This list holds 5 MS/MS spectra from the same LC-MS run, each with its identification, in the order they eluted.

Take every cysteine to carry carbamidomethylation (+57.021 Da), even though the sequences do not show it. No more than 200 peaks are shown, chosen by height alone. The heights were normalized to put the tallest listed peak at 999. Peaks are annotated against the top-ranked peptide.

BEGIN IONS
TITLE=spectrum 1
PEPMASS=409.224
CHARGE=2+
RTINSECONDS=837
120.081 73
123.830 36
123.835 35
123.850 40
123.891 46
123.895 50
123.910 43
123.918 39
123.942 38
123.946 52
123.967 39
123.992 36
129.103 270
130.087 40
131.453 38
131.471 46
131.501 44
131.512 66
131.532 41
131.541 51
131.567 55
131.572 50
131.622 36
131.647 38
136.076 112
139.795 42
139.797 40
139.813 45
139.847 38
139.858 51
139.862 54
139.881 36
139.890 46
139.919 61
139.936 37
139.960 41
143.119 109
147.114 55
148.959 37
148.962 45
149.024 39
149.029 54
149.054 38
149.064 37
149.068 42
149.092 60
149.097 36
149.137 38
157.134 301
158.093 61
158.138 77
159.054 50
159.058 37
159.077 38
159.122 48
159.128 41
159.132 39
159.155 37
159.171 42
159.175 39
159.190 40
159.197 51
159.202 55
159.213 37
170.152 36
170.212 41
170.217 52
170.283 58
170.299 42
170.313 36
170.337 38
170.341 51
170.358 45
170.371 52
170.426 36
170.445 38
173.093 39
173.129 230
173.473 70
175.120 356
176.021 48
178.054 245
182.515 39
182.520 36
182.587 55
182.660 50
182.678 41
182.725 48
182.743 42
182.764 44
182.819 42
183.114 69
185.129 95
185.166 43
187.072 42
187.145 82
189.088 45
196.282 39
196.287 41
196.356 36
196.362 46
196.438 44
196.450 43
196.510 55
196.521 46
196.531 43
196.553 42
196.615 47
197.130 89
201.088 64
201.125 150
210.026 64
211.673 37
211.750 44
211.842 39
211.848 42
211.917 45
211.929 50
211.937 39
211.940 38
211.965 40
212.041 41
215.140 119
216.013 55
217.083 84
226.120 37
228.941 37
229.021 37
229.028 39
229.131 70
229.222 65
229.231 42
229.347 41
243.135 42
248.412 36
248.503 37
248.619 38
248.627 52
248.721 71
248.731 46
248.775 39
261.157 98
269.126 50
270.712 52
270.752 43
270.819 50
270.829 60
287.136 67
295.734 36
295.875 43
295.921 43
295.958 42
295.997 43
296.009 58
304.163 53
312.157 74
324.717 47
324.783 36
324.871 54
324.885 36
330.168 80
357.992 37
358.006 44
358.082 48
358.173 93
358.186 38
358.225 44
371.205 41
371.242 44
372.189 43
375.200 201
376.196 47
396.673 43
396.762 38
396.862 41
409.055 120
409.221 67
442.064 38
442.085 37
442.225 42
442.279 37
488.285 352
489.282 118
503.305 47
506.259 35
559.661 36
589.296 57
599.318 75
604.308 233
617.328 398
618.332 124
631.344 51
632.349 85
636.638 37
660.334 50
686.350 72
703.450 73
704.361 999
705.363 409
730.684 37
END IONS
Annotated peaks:
175.12  y1
304.16  y2
375.20  y3
488.29  y4
617.33  y5
704.36  y6
201.13  b2
330.17  b3
158.09  y1-17
287.14  y2-17
358.17  y3-17
599.32  y5-18
686.35  y6-18
183.11  b2-18
312.16  b3-18
173.13  a2
618.33  y5 iso1
705.36  y6 iso1
Ranked matches:
1) ISEIAER [0.99]
Molecular formula: C34H60N10O13
Explained intensity: 29%
Protein: 3-deoxy-manno-octulosonate cytidylyltransferase (kdsB, Q1PZX7)
Protein positions: 87-93
Residues the ladder does not order: none

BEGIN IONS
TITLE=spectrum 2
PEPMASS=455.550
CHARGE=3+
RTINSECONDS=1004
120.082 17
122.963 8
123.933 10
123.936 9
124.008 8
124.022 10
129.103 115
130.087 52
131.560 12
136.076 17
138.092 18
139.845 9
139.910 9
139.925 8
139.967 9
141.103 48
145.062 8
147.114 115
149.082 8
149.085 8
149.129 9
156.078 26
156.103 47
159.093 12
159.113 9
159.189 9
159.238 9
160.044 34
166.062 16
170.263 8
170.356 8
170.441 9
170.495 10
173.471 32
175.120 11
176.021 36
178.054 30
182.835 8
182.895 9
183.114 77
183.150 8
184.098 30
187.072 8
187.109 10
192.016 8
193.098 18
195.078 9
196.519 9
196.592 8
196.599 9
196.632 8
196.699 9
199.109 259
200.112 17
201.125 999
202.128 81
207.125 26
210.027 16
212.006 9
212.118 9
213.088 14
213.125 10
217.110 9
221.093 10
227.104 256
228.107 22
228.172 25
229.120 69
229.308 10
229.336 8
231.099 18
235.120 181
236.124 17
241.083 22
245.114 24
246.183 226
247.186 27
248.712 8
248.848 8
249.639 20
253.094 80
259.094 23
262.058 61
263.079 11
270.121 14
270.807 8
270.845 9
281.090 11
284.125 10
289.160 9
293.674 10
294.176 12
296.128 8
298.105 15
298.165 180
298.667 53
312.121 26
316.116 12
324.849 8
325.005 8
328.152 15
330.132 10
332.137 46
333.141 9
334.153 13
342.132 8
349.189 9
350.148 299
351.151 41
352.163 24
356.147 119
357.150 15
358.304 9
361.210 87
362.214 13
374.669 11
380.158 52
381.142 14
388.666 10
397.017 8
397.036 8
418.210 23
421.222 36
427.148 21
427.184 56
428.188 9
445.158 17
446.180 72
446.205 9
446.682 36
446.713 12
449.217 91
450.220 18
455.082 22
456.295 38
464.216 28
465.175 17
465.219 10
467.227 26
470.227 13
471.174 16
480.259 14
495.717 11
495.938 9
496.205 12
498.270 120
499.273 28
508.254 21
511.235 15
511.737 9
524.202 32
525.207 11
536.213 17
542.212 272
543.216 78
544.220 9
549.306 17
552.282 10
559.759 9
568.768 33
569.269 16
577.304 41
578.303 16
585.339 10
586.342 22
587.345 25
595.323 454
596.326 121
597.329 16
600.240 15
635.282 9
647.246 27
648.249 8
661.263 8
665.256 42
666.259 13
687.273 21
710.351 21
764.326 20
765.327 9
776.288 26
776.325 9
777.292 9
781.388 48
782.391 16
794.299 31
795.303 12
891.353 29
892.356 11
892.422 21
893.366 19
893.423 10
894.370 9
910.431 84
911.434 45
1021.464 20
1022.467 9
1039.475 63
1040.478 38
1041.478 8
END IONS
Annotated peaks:
147.11  y1
246.18  y2
361.21  y3
498.27  y4
249.64  y4^2
595.32  y5
298.17  y5^2
710.35  y6
781.39  y7
910.43  y8
1039.48  y9
568.77  y10^2
229.12  b2
129.10  y1-18
130.09  y1-17
228.17  y2-18
480.26  y4-18
289.16  y5-18^2
892.42  y8-18
446.71  y8-18^2
1021.46  y9-18
511.24  y9-18^2
559.76  y10-18^2
201.13  a2
187.07  internal AD
199.11  internal PE-28
207.13  internal PH-28
213.09  internal DP
227.10  internal PE
231.10  internal EE-28
235.12  internal PH
241.08  internal EE-18
253.09  internal HD
259.09  internal EE
284.13  internal ADP
298.11  internal EAD-18
312.12  internal EEA-18
316.12  internal EAD
330.13  internal EEA
350.15  internal DPH
352.16  internal HDV
356.15  internal PEE
427.18  internal PEEA
445.16  internal EEAD
449.22  internal PHDV
465.18  internal DPHD
542.21  internal PEEAD
200.11  internal PE-28 iso1
202.13  a2 iso1
228.11  internal PE iso1
236.12  internal PH iso1
247.19  y2 iso1
298.67  y5^2 iso1
351.15  internal DPH iso1
357.15  internal PEE iso1
362.21  y3 iso1
428.19  internal PEEA iso1
450.22  internal PHDV iso1
499.27  y4 iso1
511.74  y9-18^2 iso1
543.22  internal PEEAD iso1
544.22  internal PEEAD iso2
569.27  y10^2 iso1
596.33  y5 iso1
597.33  y5 iso2
782.39  y7 iso1
893.42  y8-18 iso1
911.43  y8 iso1
1022.47  y9-18 iso1
1040.48  y9 iso1
1041.48  y9 iso2
Ranked matches:
1) DLPEEADPHDVK [0.99]
Molecular formula: C58H89N15O23
Explained intensity: 71%
Protein: Putative tetracenomycin polyketide synthesis 8-O-methyltransferase (tcmO, Q1Q4M5)
Protein positions: 127-138
Residues the ladder does not order: D1-L2

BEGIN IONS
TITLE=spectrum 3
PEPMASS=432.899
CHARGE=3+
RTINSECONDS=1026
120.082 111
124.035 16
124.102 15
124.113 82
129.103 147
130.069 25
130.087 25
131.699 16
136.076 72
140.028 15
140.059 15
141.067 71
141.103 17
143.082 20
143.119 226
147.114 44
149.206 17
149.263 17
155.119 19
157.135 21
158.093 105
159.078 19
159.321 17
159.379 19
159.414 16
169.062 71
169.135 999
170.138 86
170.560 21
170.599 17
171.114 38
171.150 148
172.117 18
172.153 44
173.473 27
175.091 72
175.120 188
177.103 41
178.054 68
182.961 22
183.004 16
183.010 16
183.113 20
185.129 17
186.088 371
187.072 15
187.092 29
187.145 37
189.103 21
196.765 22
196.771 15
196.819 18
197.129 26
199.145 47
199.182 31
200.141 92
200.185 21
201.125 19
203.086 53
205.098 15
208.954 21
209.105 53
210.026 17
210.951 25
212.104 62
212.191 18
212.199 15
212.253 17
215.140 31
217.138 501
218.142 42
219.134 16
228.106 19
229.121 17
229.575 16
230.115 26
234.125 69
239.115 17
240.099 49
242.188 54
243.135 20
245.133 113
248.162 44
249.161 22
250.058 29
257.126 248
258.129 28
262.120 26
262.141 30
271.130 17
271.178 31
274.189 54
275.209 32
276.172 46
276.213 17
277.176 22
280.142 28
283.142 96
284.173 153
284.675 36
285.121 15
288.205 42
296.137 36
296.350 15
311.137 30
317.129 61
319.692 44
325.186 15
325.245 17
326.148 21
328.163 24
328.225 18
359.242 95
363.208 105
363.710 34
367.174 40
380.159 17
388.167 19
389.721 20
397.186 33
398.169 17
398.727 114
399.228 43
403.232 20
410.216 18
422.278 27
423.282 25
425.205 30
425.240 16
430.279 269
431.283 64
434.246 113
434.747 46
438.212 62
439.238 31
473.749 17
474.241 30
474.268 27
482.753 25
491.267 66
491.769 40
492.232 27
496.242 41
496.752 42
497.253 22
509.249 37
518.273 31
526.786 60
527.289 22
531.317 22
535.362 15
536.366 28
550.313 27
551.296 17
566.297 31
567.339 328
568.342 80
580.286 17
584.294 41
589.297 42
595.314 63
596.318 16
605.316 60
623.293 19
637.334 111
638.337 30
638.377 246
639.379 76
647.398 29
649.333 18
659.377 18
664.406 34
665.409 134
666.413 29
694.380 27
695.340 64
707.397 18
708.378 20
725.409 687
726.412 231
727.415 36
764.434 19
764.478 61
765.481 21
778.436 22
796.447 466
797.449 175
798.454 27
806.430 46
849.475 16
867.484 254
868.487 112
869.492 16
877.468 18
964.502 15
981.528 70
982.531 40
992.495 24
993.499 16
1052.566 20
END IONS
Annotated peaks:
175.12  y1
288.21  y2
359.24  y3
430.28  y4
567.34  y5
284.17  y5^2
638.38  y6
319.69  y6^2
725.41  y7
363.21  y7^2
796.45  y8
398.73  y8^2
867.48  y9
981.53  y10
491.27  y10^2
1052.57  y11
526.79  y11^2
245.13  b2
158.09  y1-17
271.18  y2-17
550.31  y5-17
707.40  y7-18
708.38  y7-17
778.44  y8-18
389.72  y8-18^2
849.48  y9-18
425.24  y9-18^2
964.50  y10-17
482.75  y10-17^2
518.27  y11-17^2
425.21  b9-18^2
496.24  b11-18^2
217.14  a2
141.07  internal AS-18
143.08  internal AA
157.14  internal AI-28
159.08  internal AS
175.09  internal MA-28
185.13  internal AI
186.09  internal AN
203.09  internal MA
209.11  internal AH
212.10  internal AAS-18
230.12  internal AAS
257.13  internal ANA
280.14  internal AHA
296.14  internal SAH
317.13  internal MAN
328.16  internal ANAA
367.17  internal ASAH
388.17  internal MANA
187.09  internal AN iso1
218.14  a2 iso1
258.13  internal ANA iso1
284.68  y5^2 iso1
363.71  y7^2 iso1
399.23  y8^2 iso1
431.28  y4 iso1
491.77  y10^2 iso1
527.29  y11^2 iso1
568.34  y5 iso1
639.38  y6 iso1
726.41  y7 iso1
727.42  y7 iso2
797.45  y8 iso1
798.45  y8 iso2
868.49  y9 iso1
869.49  y9 iso2
982.53  y10 iso1
Ranked matches:
1) LMANAASAHAAIR [0.99]
Molecular formula: C54H93N19O16S
Explained intensity: 54%
Protein: 3-oxoacyl-[acyl-carrier-protein] synthase 2 (fabF, Q1PYH6)
Protein positions: 139-151
Residues the ladder does not order: L1-M2

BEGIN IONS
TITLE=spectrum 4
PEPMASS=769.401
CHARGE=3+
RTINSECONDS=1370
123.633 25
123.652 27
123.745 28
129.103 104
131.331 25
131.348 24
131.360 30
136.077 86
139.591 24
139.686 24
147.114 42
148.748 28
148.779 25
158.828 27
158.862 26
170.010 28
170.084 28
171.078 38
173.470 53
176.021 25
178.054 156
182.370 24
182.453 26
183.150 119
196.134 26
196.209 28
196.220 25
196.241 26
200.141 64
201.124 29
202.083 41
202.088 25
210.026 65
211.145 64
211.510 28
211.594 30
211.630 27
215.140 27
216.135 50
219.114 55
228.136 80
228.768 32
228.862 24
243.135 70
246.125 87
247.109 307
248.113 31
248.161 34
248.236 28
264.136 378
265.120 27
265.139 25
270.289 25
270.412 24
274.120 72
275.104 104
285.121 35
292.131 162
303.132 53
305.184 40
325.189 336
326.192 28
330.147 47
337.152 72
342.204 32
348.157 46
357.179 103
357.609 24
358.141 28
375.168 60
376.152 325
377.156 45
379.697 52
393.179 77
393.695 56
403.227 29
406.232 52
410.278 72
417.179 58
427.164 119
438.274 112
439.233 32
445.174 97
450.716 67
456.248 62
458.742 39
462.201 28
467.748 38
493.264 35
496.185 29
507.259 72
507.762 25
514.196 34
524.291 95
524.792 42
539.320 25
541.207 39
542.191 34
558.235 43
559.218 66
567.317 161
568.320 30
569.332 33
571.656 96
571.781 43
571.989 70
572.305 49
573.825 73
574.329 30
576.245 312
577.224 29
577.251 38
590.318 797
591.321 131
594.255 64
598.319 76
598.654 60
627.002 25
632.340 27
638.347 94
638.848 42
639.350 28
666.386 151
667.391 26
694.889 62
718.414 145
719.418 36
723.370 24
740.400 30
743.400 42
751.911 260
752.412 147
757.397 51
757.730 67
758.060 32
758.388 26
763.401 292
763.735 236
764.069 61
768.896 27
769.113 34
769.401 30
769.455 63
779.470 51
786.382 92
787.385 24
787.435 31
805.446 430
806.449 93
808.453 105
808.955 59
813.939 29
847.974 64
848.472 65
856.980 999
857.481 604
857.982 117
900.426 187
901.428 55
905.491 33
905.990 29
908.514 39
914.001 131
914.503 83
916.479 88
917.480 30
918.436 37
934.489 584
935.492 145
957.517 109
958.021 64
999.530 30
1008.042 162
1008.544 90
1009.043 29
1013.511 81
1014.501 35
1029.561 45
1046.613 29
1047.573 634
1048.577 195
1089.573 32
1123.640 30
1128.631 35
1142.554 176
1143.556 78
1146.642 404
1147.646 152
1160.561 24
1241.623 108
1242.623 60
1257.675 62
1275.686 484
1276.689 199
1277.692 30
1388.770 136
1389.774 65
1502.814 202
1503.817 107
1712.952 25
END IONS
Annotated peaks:
147.11  y1
248.16  y2
305.18  y3
406.23  y4
493.26  y5
590.32  y6
718.41  y7
805.45  y8
403.23  y8^2
934.49  y9
467.75  y9^2
1047.57  y10
524.29  y10^2
1146.64  y11
573.83  y11^2
1275.69  y12
638.35  y12^2
1388.77  y13
694.89  y13^2
1502.81  y14
751.91  y14^2
808.45  y15^2
1712.95  y16
856.98  y16^2
914.00  y17^2
957.52  y18^2
1008.04  y19^2
1089.57  y20^2
292.13  b2
393.18  b3
594.26  b5
918.44  b8
1160.56  b10
129.10  y1-18
572.31  y6-18
787.44  y8-18
916.48  y9-18
458.74  y9-18^2
1029.56  y10-18
1128.63  y11-18
1257.68  y12-18
743.40  y14-17^2
847.97  y16-18^2
905.49  y17-17^2
999.53  y19-17^2
274.12  b2-18
275.10  b2-17
375.17  b3-18
376.15  b3-17
462.20  b4-18
576.25  b5-18
577.22  b5-17
786.38  b7-18
900.43  b8-18
1013.51  b9-18
1014.50  b9-17
1142.55  b10-18
1241.62  b11-18
264.14  a2
763.40  p-18^3
769.40  p^3
183.15  internal PI-28
200.14  internal IN-28
202.08  internal SN
211.15  internal PI
215.14  internal IE-28
216.14  internal SK
228.14  internal IN
243.14  internal IE
247.11  internal YT-18
265.12  internal YT
285.12  internal TSN-18
303.13  internal TSN
325.19  internal NPI
342.20  internal IEV
357.18  internal NIE
438.27  internal PINI
439.23  internal NPIN
456.25  internal NIEV
567.32  internal PINIE
666.39  internal PINIEV
136.08  immonium Y
248.11  internal YT-18 iso1
265.14  a2 iso1
326.19  internal NPI iso1
377.16  b3-17 iso1
524.79  y10^2 iso1
568.32  internal PINIE iso1
574.33  y11^2 iso1
577.25  b5-18 iso1
591.32  y6 iso1
638.85  y12^2 iso1
639.35  y12^2 iso2
667.39  internal PINIEV iso1
719.42  y7 iso1
752.41  y14^2 iso1
763.74  p-18^3 iso1
764.07  p-18^3 iso2
787.39  b7-18 iso1
806.45  y8 iso1
808.96  y15^2 iso1
848.47  y16-18^2 iso1
857.48  y16^2 iso1
857.98  y16^2 iso2
901.43  b8-18 iso1
905.99  y17-17^2 iso1
914.50  y17^2 iso1
917.48  y9-18 iso1
935.49  y9 iso1
958.02  y18^2 iso1
1008.54  y19^2 iso1
1009.04  y19^2 iso2
1048.58  y10 iso1
1143.56  b10-18 iso1
1147.65  y11 iso1
1242.62  b11-18 iso1
1276.69  y12 iso1
1277.69  y12 iso2
1389.77  y13 iso1
1503.82  y14 iso1
Ranked matches:
1) QYTSNPINIEVIESKPSTGTK [0.99]
Molecular formula: C100H164N26O36
Explained intensity: 82%
Protein: BatD (KsCSTR_19080, Q1Q2F8)
Protein positions: 119-139
Residues the ladder does not order: none

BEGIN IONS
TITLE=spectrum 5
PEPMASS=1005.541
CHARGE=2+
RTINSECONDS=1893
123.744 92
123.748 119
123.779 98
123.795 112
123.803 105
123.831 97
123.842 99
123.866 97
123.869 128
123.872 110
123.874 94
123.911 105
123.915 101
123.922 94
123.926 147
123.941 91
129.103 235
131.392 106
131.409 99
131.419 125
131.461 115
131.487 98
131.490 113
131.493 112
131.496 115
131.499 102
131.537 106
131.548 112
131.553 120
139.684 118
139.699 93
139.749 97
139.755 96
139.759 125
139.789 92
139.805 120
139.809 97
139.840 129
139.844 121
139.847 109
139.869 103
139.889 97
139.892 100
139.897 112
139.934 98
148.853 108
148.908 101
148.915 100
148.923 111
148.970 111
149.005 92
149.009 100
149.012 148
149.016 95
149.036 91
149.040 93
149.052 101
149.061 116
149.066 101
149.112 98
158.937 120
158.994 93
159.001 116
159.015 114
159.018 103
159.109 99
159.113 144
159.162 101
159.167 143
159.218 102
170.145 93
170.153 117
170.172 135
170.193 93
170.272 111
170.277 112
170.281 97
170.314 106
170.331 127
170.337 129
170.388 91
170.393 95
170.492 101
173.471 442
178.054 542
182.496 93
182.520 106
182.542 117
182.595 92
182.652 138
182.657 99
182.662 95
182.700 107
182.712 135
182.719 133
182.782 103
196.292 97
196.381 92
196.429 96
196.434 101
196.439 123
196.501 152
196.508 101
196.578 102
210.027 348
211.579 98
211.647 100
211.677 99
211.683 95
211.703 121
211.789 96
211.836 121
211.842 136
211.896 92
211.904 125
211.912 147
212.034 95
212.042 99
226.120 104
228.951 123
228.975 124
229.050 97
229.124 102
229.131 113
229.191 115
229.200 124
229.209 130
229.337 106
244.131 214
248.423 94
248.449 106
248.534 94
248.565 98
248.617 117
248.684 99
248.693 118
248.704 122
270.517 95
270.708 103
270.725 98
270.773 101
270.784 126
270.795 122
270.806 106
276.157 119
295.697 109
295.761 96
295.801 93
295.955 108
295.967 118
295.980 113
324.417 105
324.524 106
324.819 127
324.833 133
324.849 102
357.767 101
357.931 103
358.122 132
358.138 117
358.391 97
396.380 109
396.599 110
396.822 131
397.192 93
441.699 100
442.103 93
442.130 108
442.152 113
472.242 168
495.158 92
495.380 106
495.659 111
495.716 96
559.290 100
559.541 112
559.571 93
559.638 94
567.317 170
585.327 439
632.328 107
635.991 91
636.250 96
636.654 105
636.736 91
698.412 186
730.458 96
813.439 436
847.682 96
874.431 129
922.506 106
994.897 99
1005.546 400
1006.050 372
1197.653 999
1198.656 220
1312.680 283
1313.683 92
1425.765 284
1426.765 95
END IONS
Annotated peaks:
276.16  y2
632.33  y6
874.43  y8
1197.65  y11
1312.68  y12
1425.77  y13
472.24  b4
585.33  b5
698.41  b6
813.44  b7
129.10  y1-18
567.32  b5-18
1005.55  p^2
1006.05  p^2 iso1
1198.66  y11 iso1
1313.68  y12 iso1
1426.77  y13 iso1
Ranked matches:
1) DLDKILDPLLNQGAIDEK [0.90]
Molecular formula: C88H148N22O31
Explained intensity: 19%
Protein: NADP-reducing hydrogenase subunit HndC (nuoF, Q1PW49)
Protein positions: 76-93
Residues the ladder does not order: D1-K4, P8-L10, N11-Q12, G13-D16, E17-K18

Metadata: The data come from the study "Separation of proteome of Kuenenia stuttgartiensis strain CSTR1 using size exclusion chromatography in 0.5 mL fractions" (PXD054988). The sample comes from Candidatus Kuenenia stuttgartensis. Sample conditions: run type: fraction series; strain: CSTR1; material: cell extract; extract: size exclusion fraction F17 (0.5 mL); fraction: F17. The proteins were cleaved with trypsin. Spectra from Orbitrap Fusion, fragmentation method HCD.